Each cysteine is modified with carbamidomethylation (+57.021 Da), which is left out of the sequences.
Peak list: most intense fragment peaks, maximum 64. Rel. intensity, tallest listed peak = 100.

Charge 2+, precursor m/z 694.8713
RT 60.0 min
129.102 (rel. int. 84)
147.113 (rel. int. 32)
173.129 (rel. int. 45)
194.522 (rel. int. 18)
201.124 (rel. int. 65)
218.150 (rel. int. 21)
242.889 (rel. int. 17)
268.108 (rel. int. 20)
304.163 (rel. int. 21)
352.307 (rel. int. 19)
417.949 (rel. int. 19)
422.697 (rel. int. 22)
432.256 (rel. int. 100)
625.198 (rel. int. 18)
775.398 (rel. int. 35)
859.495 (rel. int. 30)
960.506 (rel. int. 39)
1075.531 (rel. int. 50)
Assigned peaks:
y1 147.11
y3 432.26
y6 775.40
y8 960.51
y9 1075.53
b2 201.12
y1-H2O 129.10
a2 173.13
Best match: LSIDGKDLDERK
Estimated probability: 99%
Modified residues: none; Chemical formula: C58H101N17O22; Monoisotopic mass: 1387.7307 Da; Mass error: -1.9 ppm; Order not shown by the fragments: L1-S2, G5-K6, D7-D9, E10-R11

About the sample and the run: The study's record names Leishmania tarentolae and Trypanosoma cruzi cruzi. Peptides were produced with trypsin as the protease. Instrument used: Q Exactive.